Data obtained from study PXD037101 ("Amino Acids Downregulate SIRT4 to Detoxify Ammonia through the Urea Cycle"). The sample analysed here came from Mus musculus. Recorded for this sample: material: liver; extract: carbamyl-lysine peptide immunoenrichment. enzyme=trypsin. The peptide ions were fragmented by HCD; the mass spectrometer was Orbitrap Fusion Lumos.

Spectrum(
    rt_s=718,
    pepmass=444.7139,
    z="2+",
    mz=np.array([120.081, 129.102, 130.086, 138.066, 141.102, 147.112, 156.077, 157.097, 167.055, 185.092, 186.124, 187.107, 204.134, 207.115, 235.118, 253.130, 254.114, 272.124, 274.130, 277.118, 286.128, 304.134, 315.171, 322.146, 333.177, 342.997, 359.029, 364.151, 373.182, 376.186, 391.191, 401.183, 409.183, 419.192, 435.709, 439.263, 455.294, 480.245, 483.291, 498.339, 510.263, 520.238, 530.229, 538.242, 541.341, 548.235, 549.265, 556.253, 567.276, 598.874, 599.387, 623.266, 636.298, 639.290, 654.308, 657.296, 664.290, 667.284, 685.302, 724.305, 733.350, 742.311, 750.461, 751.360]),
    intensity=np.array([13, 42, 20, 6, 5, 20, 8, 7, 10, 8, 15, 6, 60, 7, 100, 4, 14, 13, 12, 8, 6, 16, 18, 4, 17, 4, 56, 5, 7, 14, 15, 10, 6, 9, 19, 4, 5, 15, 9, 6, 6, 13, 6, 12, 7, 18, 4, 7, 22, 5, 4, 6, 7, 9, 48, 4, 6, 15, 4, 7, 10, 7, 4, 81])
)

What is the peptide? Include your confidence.
HPSSFEGK, 99%

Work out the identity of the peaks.
imm F = 120.081, y1-H2O = 129.102, y1-NH3 = 130.086, y1 = 147.112, int(PS-CO) = 157.097, int(PS) = 185.092, y2-H2O = 186.124, y2-NH3 = 187.107, y2 = 204.134, b2 = 235.118, int(PSS-H2O) = 254.114, int(PSS) = 272.124, int(FE) = 277.118, y3-H2O = 315.171, b3 = 322.146, y3 = 333.177, int(SFE) = 364.151, y7++ = 376.186, b4 = 409.183, int(PSSF) = 419.192, p-H2O++ = 435.709, y4 = 480.245, b5-H2O = 538.242, int(PSSFE) = 548.235, y5-H2O = 549.265, b5 = 556.253, y5 = 567.276, y6-H2O = 636.298, y6 = 654.308, b6-H2O = 667.284, b7-H2O = 724.305, y7-H2O = 733.350, b7 = 742.311, y7 = 751.360